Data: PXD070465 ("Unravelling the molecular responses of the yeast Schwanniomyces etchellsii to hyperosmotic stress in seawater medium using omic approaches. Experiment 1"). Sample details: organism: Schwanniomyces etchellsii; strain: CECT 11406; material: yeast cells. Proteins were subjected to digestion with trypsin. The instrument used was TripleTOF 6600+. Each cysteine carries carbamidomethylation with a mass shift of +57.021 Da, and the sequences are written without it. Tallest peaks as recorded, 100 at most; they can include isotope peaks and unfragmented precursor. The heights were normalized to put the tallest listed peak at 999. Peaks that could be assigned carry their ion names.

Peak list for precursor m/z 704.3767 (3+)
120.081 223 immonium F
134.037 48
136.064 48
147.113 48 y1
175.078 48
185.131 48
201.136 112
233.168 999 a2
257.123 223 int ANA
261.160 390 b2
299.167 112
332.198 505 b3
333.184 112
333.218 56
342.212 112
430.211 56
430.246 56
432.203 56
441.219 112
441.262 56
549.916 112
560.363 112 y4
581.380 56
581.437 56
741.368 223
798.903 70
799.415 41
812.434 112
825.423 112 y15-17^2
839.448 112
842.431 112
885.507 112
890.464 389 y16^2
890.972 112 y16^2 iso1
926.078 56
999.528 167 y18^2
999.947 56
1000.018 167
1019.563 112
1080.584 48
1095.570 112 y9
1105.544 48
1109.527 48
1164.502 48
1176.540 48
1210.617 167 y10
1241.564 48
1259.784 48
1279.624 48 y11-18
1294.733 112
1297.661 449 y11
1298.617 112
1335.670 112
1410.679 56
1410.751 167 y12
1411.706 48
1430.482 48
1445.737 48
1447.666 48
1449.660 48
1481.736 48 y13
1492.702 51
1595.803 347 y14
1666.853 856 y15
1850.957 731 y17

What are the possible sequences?
LFAIANALSDGYTVDKVWK (confidence 0.99)

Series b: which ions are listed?
b2 and b3.

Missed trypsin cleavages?
Yes: after K16 (1 in all).